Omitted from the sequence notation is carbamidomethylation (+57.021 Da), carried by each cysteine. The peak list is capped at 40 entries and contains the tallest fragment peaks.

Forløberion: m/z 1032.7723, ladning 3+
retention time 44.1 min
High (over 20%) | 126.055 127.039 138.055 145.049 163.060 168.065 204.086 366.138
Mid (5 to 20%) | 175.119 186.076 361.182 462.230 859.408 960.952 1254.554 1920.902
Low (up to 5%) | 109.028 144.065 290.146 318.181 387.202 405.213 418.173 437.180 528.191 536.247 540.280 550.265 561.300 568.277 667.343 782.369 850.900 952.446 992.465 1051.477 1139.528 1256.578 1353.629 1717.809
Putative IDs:
1) FGLSYVDFNN[+1378.4757]VTADR: fairly confident, 90%
Modified residues: an N-glycan of composition HexNAc2Hex6 on N10; Formula: C129H198N22O65; Error: +2.8 ppm
Ions assigned: 204.086 (oxonium HexNAc), 138.055 (oxonium HexNAc fragment), 168.065 (oxonium HexNAc-2H2O), 366.138 (oxonium HexHexNAc), 186.076 (oxonium HexNAc-H2O), 462.230 (y4), 960.952 (Y1 2+), 1920.902 (Y1), 859.408 (Y0 2+), 361.182 (y3), 175.119 (y1), 1717.809 (Y0), 290.146 (y2), 528.191 (oxonium Hex2HexNAc), 667.343 (b6), 561.300 (y5), 144.065 (oxonium HexNAc fragment), 318.181 (b3), 550.265 (b5-H2O), 405.213 (b4), 782.369 (b7), 387.202 (b4-H2O), 568.277 (b5), 1051.477 (y9), 540.280 (a5)

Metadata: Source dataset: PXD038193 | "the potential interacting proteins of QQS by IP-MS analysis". This one is from Arabidopsis thaliana. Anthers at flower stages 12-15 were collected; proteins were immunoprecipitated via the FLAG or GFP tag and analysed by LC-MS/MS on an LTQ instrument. The sample: material: anthers; time: flower stage 12-15; genotype: wild type; extract: anti-FLAG immunoprecipitation. The proteins underwent trypsin digestion. The peptide ions were fragmented by HCD; the mass spectrometer was LTQ.